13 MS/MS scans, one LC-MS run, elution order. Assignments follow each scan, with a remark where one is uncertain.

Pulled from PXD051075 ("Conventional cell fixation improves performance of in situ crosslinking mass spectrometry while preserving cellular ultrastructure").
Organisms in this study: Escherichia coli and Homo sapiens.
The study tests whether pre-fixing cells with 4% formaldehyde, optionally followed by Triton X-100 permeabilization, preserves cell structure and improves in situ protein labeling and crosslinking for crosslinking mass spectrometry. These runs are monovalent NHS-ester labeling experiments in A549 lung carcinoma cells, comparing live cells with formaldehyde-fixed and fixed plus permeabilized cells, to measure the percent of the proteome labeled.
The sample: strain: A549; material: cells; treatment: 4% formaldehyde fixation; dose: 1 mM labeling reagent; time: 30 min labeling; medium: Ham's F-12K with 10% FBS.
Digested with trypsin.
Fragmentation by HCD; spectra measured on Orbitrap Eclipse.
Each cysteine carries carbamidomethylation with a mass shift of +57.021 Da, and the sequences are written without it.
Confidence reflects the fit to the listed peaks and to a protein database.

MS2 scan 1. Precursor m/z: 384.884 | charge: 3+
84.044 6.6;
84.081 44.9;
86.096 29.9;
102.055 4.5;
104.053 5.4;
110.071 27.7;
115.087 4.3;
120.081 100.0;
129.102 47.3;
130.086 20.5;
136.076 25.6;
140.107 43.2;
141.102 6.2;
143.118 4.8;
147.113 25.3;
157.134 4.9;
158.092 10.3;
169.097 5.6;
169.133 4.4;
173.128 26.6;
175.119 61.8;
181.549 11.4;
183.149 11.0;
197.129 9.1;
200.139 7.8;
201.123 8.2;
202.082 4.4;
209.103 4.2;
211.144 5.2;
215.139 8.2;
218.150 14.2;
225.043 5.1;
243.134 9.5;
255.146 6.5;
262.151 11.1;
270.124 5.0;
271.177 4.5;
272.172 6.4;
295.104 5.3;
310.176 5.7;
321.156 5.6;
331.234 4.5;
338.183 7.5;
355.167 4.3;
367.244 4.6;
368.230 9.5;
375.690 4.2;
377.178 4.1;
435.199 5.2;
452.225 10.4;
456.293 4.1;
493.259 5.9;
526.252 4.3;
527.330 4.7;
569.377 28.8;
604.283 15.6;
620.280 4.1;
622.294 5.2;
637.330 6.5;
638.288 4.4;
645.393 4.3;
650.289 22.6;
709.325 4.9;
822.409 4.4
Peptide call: K(+56.03)DAHSNLLAK (prob. 0.70)
Interpreted peaks: [(84.081, "immonium K-NH3"), (86.096, "immonium L/I"), (110.071, "immonium H"), (129.102, "y_1-H2O"), (130.086, "y_1-NH3"), (147.113, "y_1"), (157.134, "a_1"), (200.139, "y_2-H2O"), (201.123, "y_2-NH3"), (218.150, "y_2"), (331.234, "y_3"), (355.167, "b_6^2"), (645.393, "y_6"), (709.325, "b_6"), (822.409, "b_7")]

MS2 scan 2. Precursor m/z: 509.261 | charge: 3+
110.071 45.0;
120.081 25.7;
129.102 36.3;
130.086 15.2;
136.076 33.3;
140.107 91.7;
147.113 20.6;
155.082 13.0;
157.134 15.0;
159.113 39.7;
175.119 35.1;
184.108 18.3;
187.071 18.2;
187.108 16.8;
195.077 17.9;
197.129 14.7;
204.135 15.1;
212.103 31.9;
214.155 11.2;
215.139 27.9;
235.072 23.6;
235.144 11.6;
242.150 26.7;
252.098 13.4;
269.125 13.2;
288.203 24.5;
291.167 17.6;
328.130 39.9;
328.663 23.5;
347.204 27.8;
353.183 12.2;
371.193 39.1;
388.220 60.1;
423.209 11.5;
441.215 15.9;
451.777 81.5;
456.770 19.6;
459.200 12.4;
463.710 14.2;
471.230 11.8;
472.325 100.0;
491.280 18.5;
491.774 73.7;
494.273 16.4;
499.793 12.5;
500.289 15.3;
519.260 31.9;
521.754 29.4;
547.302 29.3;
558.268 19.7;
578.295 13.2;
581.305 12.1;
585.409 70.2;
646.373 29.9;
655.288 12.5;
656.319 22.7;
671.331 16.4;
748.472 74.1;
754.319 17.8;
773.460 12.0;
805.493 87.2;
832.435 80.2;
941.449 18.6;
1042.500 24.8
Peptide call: K(+56.03)GEITGEVHMPSGK (prob. 0.90)
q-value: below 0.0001
Interpreted peaks: [(110.071, "immonium H"), (129.102, "y_1-H2O"), (130.086, "y_1-NH3"), (147.113, "y_1"), (157.134, "a_1"), (187.108, "y_2-NH3"), (204.135, "y_2"), (214.155, "a_2"), (242.150, "b_2"), (291.167, "y_3"), (328.663, "y_6^2"), (353.183, "b_3-H2O"), (371.193, "b_3"), (388.220, "y_4"), (471.230, "y_9^2"), (519.260, "y_5"), (521.754, "y_10^2"), (578.295, "y_11^2"), (656.319, "y_6"), (671.331, "y_13^2"), (941.449, "y_9"), (1042.500, "y_10")]

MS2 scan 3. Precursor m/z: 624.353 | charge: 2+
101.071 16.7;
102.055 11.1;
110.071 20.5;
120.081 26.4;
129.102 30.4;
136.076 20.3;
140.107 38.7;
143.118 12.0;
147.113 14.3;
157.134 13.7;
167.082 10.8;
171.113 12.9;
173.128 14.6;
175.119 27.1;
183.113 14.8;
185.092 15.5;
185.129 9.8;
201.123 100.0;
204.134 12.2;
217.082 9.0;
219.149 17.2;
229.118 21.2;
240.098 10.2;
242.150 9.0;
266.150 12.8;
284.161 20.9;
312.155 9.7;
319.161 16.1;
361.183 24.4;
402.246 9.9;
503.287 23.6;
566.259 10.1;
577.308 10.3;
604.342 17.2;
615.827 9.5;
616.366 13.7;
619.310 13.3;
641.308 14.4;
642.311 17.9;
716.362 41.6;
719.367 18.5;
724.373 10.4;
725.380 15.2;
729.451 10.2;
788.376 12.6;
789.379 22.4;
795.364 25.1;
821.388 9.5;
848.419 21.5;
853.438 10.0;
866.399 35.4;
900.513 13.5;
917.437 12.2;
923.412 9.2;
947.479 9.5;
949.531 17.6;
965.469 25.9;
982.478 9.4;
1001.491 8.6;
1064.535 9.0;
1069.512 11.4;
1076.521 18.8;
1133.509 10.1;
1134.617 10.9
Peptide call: IGQGYLIK(+56.03)DGK (prob. 0.40)
Interpreted peaks: [(101.071, "immonium Q"), (129.102, "y_1-H2O"), (136.076, "immonium Y"), (143.118, "a_2"), (147.113, "y_1"), (171.113, "b_2"), (204.134, "y_2"), (319.161, "y_3"), (503.287, "y_4"), (616.366, "y_5"), (729.451, "y_6"), (949.531, "y_8"), (1134.617, "y_10")]

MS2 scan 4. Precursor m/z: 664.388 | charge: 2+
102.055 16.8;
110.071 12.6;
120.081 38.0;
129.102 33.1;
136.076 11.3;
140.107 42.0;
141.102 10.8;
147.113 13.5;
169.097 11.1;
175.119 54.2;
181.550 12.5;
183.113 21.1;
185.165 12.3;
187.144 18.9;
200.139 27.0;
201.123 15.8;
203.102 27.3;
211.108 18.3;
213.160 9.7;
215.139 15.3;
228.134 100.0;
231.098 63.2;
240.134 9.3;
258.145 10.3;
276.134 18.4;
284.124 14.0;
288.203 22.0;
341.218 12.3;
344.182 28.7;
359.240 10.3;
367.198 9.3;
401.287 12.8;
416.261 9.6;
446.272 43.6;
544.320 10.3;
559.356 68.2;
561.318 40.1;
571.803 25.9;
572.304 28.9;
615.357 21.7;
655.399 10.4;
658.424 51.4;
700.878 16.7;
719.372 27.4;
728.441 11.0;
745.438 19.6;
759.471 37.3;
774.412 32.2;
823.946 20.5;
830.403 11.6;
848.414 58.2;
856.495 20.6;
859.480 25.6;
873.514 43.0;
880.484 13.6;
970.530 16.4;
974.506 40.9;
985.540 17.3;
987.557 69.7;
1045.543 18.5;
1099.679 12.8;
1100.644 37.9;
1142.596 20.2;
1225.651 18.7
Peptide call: LNLNNTVLSK(+56.03)R (prob. 0.90)
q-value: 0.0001
Interpreted peaks: [(175.119, "y_1"), (200.139, "a_2"), (211.108, "b_2-NH3"), (228.134, "b_2"), (341.218, "b_3"), (359.240, "y_2"), (446.272, "y_3"), (559.356, "y_4"), (658.424, "y_5"), (759.471, "y_6"), (856.495, "y_7-NH3"), (873.514, "y_7"), (970.530, "y_8-NH3"), (987.557, "y_8"), (1100.644, "y_9")]

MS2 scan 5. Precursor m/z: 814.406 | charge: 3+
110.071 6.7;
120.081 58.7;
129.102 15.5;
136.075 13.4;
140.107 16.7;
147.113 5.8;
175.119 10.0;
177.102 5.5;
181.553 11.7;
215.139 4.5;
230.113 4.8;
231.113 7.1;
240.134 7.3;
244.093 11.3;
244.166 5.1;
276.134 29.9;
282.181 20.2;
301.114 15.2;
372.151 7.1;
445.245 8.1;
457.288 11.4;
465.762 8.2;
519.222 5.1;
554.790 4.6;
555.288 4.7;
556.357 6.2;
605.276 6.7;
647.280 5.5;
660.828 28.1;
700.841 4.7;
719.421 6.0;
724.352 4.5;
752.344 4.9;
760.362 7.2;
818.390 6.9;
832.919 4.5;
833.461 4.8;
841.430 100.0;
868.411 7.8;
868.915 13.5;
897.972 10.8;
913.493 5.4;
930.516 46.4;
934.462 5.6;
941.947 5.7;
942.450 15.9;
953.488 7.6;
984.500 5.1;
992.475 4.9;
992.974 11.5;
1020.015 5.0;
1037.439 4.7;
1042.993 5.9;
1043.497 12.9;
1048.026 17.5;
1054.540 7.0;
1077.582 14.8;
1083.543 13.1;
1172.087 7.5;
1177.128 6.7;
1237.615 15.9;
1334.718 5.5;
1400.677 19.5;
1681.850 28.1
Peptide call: AGFAGDQIPK(+56.03)YCFPNYVGRPK (prob. 0.90)
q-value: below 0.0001
Interpreted peaks: [(120.081, "immonium F"), (129.102, "y_1-H2O"), (136.075, "immonium Y"), (147.113, "y_1"), (244.093, "int(DQ)"), (244.166, "y_2"), (276.134, "b_3"), (282.181, "int(PK(+56.03))"), (301.114, "int(GDQ)"), (372.151, "int(AGDQ)"), (445.245, "int(PK(+56.03)Y)"), (457.288, "y_4"), (465.762, "y_8^2"), (519.222, "b_6"), (556.357, "y_5"), (605.276, "int(PK(+56.03)YC)"), (647.280, "b_7"), (700.841, "y_11^2"), (719.421, "y_6"), (752.344, "int(PK(+56.03)YCF)"), (760.362, "b_8"), (832.919, "y_13-NH3^2"), (833.461, "y_7"), (841.430, "y_13^2"), (897.972, "y_14^2"), (913.493, "y_8-NH3"), (930.516, "y_8"), (953.488, "y_15-NH3^2"), (992.974, "b_17^2"), (1048.026, "y_17^2"), (1077.582, "y_9"), (1083.543, "y_18^2"), (1237.615, "y_10"), (1400.677, "y_11"), (1681.850, "y_13")]

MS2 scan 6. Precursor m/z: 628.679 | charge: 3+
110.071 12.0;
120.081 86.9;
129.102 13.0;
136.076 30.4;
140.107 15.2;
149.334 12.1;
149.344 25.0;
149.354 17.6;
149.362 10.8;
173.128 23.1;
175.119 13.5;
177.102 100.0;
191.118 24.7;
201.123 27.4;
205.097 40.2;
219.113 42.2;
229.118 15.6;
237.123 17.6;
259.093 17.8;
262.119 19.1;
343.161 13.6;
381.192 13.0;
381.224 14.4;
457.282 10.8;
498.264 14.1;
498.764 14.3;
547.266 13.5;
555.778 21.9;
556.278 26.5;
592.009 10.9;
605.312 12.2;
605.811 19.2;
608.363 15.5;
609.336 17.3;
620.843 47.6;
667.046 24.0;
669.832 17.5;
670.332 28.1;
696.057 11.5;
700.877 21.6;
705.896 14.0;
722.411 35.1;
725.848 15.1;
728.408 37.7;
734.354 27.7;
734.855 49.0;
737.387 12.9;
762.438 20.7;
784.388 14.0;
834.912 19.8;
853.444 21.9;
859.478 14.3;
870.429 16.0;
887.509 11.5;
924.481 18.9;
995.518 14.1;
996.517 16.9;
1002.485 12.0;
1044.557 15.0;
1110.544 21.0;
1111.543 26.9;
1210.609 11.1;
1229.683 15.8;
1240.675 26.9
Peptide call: AQNDLIWNIKDELK(+56.03)K (prob. 0.20); alternatively AQNDLIWNIKDELKK(+56.03) (prob. 0.15)
Interpreted peaks, taking the likeliest candidate: [(129.102, "y_1-H2O"), (1229.683, "y_9")]

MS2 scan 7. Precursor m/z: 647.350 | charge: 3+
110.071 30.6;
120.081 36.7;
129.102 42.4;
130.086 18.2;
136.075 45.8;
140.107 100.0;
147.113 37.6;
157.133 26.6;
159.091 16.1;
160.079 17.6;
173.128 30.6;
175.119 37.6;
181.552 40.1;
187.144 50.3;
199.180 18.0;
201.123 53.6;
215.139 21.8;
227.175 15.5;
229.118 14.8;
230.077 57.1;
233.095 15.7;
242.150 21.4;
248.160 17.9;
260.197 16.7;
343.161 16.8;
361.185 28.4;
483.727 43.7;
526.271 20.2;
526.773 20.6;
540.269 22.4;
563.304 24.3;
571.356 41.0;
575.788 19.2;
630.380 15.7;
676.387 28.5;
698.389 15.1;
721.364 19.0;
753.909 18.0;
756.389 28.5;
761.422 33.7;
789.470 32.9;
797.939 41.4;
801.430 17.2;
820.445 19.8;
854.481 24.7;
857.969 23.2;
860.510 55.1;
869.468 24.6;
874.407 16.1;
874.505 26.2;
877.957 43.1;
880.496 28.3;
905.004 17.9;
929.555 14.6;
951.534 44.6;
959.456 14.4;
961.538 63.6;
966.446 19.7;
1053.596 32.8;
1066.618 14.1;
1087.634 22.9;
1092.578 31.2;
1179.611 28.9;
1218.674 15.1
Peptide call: K(+56.03)N(+0.98)GGLGHMNIALLSDLTK via the M+1 peak (prob. 0.40)
Interpreted peaks: [(110.071, "immonium H"), (129.102, "y_1-H2O"), (130.086, "y_1-NH3"), (147.113, "y_1"), (157.133, "a_1"), (230.077, "int(N(+0.98)GG)"), (248.160, "y_2"), (343.161, "int(N(+0.98)GGL)"), (361.185, "b_7^2"), (483.727, "b_9^2"), (540.269, "b_10^2"), (563.304, "y_5"), (575.788, "b_11^2"), (676.387, "y_6"), (721.364, "b_7"), (789.470, "y_7"), (820.445, "y_16^2"), (860.510, "y_8"), (877.957, "y_17^2"), (966.446, "b_9"), (1087.634, "y_10"), (1218.674, "y_11")]

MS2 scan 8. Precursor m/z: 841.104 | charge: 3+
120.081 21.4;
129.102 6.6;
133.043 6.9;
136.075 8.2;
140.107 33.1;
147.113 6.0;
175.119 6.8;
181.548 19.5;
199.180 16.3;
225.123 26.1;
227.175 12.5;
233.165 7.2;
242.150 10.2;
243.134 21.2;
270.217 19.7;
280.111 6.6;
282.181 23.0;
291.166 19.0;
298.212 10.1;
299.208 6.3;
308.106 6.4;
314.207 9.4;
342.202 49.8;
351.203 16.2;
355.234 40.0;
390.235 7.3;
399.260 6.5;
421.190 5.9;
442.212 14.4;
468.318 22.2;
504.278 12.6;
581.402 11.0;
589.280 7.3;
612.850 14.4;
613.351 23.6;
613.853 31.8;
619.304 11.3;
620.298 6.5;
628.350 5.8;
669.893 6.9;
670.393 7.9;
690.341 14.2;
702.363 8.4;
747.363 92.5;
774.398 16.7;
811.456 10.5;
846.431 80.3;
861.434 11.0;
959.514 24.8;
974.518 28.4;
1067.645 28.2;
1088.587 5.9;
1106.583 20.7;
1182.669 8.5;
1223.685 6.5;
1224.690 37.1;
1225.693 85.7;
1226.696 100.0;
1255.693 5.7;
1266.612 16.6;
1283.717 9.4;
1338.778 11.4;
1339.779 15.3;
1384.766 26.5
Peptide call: IIQLLDDYPK(+56.03)CFIVGADNVGSK (prob. 0.90)
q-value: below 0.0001
Interpreted peaks: [(120.081, "immonium F"), (129.102, "y_1-H2O"), (133.043, "immonium C(cam)"), (136.075, "immonium Y"), (147.113, "y_1"), (199.180, "a_2"), (227.175, "b_2"), (242.150, "int(IQ)"), (280.111, "int(CF-CO)"), (282.181, "int(PK(+56.03))"), (291.166, "y_3"), (308.106, "int(CF)"), (342.202, "int(LLD)"), (355.234, "b_3"), (390.235, "y_4"), (421.190, "int(CFI)"), (442.212, "int(PK(+56.03)C)"), (468.318, "b_4"), (504.278, "y_5"), (581.402, "b_5"), (589.280, "int(PK(+56.03)CF)"), (619.304, "y_6"), (628.350, "b_10^2"), (690.341, "y_7"), (702.363, "int(PK(+56.03)CFI)"), (747.363, "y_8"), (774.398, "y_14^2"), (811.456, "b_7"), (846.431, "y_9"), (959.514, "y_10"), (974.518, "b_8"), (1106.583, "y_11"), (1255.693, "b_10"), (1266.612, "y_12")]

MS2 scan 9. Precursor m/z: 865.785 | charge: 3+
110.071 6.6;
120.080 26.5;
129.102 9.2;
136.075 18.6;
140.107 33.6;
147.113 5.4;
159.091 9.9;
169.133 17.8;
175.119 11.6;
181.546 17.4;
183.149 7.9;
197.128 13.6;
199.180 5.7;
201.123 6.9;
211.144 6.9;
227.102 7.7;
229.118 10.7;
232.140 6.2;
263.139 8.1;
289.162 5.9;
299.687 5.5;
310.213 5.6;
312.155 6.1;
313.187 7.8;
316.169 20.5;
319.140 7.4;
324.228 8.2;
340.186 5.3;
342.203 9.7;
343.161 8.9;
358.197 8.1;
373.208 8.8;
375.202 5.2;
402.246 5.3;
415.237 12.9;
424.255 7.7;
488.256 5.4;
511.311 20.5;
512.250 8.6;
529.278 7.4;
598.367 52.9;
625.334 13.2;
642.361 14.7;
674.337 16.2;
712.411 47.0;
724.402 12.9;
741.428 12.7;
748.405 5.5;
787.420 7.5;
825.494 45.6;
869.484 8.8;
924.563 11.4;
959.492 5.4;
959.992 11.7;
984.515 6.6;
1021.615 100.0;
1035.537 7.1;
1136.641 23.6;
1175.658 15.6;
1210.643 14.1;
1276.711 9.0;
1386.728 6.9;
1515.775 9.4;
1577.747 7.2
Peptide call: MK(+56.03)VYVPTGFSAFPFELLHTPEK via the M+1 peak (prob. 0.40)
Interpreted peaks: [(110.071, "immonium H"), (120.080, "immonium F"), (129.102, "y_1-H2O"), (136.075, "immonium Y"), (147.113, "y_1"), (229.118, "y_4-NH3^2"), (316.169, "b_2"), (373.208, "y_3"), (415.237, "b_3"), (724.402, "y_6"), (959.492, "y_17^2"), (959.992, "y_17^2 iso1"), (1210.643, "y_10"), (1515.775, "y_13")]

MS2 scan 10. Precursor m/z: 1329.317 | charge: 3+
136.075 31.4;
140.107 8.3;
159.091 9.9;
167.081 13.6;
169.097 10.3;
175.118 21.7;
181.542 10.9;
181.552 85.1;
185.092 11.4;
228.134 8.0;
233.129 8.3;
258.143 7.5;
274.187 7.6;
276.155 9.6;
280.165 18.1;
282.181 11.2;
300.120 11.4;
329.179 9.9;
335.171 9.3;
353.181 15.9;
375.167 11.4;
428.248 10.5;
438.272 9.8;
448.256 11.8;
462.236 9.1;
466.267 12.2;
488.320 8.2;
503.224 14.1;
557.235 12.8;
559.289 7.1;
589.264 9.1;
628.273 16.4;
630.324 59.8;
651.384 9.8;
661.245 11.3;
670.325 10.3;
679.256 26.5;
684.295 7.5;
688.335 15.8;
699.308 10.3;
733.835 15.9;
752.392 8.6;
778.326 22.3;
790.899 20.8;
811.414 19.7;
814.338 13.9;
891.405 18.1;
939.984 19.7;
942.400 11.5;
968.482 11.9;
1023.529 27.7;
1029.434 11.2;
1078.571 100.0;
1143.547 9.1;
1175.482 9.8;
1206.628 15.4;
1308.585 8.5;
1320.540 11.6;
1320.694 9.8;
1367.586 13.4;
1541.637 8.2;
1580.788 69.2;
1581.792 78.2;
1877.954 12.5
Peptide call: VTVQMEPSDSYEVLSCIPAPSLPYNQPGICYTLVR via the M+2 peak (prob. 0.90)
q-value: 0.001
Interpreted peaks: [(136.075, "immonium Y"), (175.118, "y_1"), (274.187, "y_2"), (282.181, "b_3-H2O"), (300.120, "int(PSD)"), (329.179, "int(TVQ)"), (353.181, "int(PAPS)"), (375.167, "int(PYN)"), (428.248, "b_4"), (466.267, "int(PAPSL)"), (488.320, "y_4"), (503.224, "int(PYNQ)"), (559.289, "b_5"), (651.384, "y_5"), (670.325, "b_6-H2O"), (679.256, "int(PSDSYE)"), (688.335, "b_6"), (790.899, "y_13^2"), (811.414, "y_6"), (1023.529, "y_18^2"), (1078.571, "y_9"), (1206.628, "y_10"), (1580.788, "y_13"), (1581.792, "y_13 iso1"), (1877.954, "y_16")]

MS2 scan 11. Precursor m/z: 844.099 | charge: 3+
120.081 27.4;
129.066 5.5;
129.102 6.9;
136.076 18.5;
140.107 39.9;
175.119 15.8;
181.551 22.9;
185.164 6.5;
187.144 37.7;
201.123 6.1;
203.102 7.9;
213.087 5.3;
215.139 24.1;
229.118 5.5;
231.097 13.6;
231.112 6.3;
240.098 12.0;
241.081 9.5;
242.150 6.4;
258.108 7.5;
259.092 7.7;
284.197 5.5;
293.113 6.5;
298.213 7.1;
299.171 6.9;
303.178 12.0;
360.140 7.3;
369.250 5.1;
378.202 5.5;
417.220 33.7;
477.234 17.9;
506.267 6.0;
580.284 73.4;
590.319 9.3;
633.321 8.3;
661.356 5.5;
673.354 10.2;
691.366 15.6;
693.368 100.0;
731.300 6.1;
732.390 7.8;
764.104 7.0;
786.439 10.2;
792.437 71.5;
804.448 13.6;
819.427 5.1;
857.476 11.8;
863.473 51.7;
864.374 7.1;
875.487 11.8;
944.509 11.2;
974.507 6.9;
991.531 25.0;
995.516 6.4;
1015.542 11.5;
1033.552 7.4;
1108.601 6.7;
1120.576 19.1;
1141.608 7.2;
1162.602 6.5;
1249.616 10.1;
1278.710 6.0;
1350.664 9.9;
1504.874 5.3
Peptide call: TIYEK(+56.03)LASAFTEEQAVLYNQR (prob. 0.90)
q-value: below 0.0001
Interpreted peaks: [(120.081, "immonium F"), (136.076, "immonium Y"), (175.119, "y_1"), (187.144, "a_2"), (203.102, "int(TE-CO)"), (213.087, "int(TE-H2O)"), (215.139, "b_2"), (231.097, "int(TE)"), (240.098, "int(EQ-H2O)"), (241.081, "int(EE-H2O)"), (258.108, "int(EQ)"), (259.092, "int(EE)"), (284.197, "int(AVL)"), (293.113, "int(YE)"), (298.213, "int(K(+56.03)L)"), (299.171, "int(QAV)"), (303.178, "y_2"), (360.140, "int(TEE)"), (369.250, "int(K(+56.03)LA)"), (378.202, "b_3"), (417.220, "y_3"), (477.234, "int(YEK(+56.03))"), (580.284, "y_4"), (590.319, "int(IYEK(+56.03))"), (673.354, "b_5-H2O"), (691.366, "b_5"), (693.368, "y_5"), (786.439, "b_6-H2O"), (792.437, "y_6"), (804.448, "b_6"), (857.476, "b_7-H2O"), (863.473, "y_7"), (875.487, "b_7"), (944.509, "b_8-H2O"), (974.507, "y_8-NH3"), (991.531, "y_8"), (1015.542, "b_9-H2O"), (1033.552, "b_9"), (1120.576, "y_9"), (1249.616, "y_10"), (1350.664, "y_11")]

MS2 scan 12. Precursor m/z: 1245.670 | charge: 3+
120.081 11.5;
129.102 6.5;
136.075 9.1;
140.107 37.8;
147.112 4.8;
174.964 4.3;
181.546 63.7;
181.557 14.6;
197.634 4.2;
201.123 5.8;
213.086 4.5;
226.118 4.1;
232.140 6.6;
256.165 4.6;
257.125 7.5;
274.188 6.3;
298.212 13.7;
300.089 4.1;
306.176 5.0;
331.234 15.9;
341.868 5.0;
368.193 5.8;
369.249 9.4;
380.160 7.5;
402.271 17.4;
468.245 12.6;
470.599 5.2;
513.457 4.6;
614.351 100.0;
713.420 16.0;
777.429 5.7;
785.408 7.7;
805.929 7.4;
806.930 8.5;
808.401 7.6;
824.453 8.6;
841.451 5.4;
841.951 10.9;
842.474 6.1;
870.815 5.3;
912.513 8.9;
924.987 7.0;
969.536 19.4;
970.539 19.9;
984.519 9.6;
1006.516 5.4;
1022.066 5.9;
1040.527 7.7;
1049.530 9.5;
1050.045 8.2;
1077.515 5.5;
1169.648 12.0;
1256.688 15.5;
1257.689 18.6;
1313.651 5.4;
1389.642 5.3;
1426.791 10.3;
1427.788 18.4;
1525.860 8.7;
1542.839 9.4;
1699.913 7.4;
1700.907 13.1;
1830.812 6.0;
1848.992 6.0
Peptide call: LK(+56.03)ASLDRPFTNLESAFYSIVGLSSLGAQVPDAK(+56.03)K (prob. 0.40)
Interpreted peaks: [(120.081, "immonium F"), (129.102, "y_1-H2O"), (136.075, "immonium Y"), (147.112, "y_1"), (201.123, "int(SL)"), (213.086, "int(PD)"), (256.165, "int(K(+56.03)A)"), (257.125, "int(GAQ)"), (298.212, "b_2"), (331.234, "y_2"), (369.249, "b_3"), (402.271, "y_3"), (468.245, "int(PDAK(+56.03))"), (614.351, "y_5"), (713.420, "y_6"), (805.929, "b_14-H2O^2"), (824.453, "y_7-NH3"), (841.451, "b_15-H2O^2"), (841.951, "b_15-H2O^2 iso1"), (912.513, "y_8"), (969.536, "y_9"), (970.539, "y_9 iso1"), (1040.527, "b_18-NH3^2"), (1169.648, "y_11"), (1256.688, "y_12"), (1257.689, "y_12 iso1"), (1426.791, "y_14"), (1525.860, "y_15"), (1699.913, "b_15"), (1700.907, "b_15 iso1")]

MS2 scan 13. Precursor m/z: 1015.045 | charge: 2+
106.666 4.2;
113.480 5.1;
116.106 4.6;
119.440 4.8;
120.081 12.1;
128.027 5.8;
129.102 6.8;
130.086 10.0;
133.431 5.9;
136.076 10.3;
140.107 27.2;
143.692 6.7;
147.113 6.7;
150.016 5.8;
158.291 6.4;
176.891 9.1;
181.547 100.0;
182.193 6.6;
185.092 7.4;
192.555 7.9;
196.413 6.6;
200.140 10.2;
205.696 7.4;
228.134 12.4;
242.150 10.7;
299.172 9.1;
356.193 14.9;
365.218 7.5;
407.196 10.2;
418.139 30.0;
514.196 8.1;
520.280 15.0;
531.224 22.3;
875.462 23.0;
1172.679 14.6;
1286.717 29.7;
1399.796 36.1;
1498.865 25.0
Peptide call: DGMNIVLNK(+56.03)INQILMEK (prob. 0.90)
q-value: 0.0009
Interpreted peaks: [(129.102, "y_1-H2O"), (130.086, "y_1-NH3"), (147.113, "y_1"), (200.140, "int(NI-CO)"), (228.134, "int(NI)"), (242.150, "int(QI)"), (299.172, "int(NK(+56.03))"), (356.193, "int(INQ)"), (407.196, "y_3"), (418.139, "b_4"), (514.196, "b_5-NH3"), (520.280, "y_4"), (531.224, "b_5"), (875.462, "y_7"), (1172.679, "y_9"), (1286.717, "y_10"), (1399.796, "y_11"), (1498.865, "y_12")]